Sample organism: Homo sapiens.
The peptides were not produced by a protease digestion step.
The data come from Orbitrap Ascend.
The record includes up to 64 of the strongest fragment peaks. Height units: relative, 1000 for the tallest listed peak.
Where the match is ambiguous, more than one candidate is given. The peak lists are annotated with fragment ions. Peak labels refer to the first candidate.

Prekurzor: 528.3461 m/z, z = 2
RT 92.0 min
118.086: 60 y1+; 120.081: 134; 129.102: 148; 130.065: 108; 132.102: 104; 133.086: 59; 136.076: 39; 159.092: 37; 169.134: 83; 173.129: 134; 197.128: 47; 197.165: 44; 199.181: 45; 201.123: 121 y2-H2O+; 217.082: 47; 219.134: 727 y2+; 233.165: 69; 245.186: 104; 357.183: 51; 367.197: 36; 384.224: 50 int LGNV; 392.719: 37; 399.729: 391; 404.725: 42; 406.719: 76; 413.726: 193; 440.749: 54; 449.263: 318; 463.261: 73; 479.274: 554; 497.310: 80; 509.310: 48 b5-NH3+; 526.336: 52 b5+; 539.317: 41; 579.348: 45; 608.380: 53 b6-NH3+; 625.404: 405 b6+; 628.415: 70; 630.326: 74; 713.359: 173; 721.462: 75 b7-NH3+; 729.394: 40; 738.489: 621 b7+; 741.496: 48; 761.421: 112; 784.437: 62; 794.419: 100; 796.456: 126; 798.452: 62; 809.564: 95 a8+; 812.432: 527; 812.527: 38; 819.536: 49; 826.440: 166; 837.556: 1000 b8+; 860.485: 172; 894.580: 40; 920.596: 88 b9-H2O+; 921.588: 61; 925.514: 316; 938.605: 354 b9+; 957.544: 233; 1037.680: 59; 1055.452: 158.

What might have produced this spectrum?
KLLGNVLVTV (confidence 0.99)

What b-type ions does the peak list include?
b5, b6, b7, b8 and b9.

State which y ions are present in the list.
y1 and y2.

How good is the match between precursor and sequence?
The calculated m/z comes out at 528.3448, for an error of +2.5 ppm.

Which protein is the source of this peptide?
Hemoglobin subunit gamma-2 (HBG2, P69892), residues 105 to 114; number of other genes with the same peptide: 1.